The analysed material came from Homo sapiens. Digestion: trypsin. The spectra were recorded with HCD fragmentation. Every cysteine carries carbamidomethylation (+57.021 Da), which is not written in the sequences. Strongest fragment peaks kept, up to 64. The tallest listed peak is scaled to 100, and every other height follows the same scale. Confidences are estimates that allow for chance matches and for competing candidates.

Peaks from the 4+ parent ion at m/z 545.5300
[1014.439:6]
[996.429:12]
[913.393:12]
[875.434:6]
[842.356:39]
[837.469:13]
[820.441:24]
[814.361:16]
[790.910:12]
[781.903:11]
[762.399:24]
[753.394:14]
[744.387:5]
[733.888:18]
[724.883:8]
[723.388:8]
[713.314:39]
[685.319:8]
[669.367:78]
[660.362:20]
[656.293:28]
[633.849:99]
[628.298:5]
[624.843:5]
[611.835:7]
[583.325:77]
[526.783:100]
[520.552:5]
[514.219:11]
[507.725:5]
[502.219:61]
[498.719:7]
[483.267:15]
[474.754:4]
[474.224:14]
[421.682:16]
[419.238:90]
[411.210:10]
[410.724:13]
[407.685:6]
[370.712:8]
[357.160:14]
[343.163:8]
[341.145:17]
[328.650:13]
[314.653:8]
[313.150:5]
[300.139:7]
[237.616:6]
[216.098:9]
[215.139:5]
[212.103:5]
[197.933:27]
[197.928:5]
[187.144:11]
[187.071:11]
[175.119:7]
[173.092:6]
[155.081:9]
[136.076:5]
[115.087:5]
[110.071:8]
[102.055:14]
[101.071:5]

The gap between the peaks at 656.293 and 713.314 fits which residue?
The separation is 57.021, consistent with glycine (G) at residue mass 57.021.

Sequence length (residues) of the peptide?
Its length is 22 residues.

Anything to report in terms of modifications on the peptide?
None to report.

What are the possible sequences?
ARGGCPGGEATLSQPPPRGGTR (highly likely)

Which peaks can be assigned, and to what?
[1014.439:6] b11
[996.429:12] b11-18
[913.393:12] b10
[875.434:6] unassigned
[842.356:39] b9
[837.469:13] y8
[820.441:24] y8-17
[814.361:16] a9
[790.910:12] y16^2
[781.903:11] y16-18^2
[762.399:24] y15^2
[753.394:14] y15-18^2
[744.387:5] unassigned
[733.888:18] y14^2
[724.883:8] y14-18^2
[723.388:8] y7-17
[713.314:39] b8
[685.319:8] a8
[669.367:78] y13^2
[660.362:20] y13-18^2
[656.293:28] b7
[633.849:99] y12^2
[628.298:5] a7
[624.843:5] y12-18^2
[611.835:7] unassigned
[583.325:77] y11^2
[526.783:100] y10^2
[520.552:5] unassigned
[514.219:11] unassigned
[507.725:5] b11^2
[502.219:61] b5
[498.719:7] b11-18^2
[483.267:15] y9^2
[474.754:4] y9-17^2
[474.224:14] a5
[421.682:16] b9^2
[419.238:90] y8^2
[411.210:10] unassigned
[410.724:13] y8-17^2
[407.685:6] unassigned
[370.712:8] y7^2
[357.160:14] b8^2
[343.163:8] unassigned
[341.145:17] int PGGE
[328.650:13] b7^2
[314.653:8] unassigned
[313.150:5] int SQP
[300.139:7] b6^2
[237.616:6] unassigned
[216.098:9] int SQ
[215.139:5] int TL
[212.103:5] int PGG
[197.933:27] unassigned
[197.928:5] unassigned
[187.144:11] int TL-28
[187.071:11] int GE
[175.119:7] y1
[173.092:6] int AT
[155.081:9] int PG
[136.076:5] unassigned
[115.087:5] unassigned
[110.071:8] unassigned
[102.055:14] imm. E
[101.071:5] imm. Q

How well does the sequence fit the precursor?
Taking 545.5251 as the calculated m/z, the error equals +9.0 ppm.

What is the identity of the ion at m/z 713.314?
mz=713.314; ion=b8; description=the first 8 residues (ARGGCPGG), charge 1+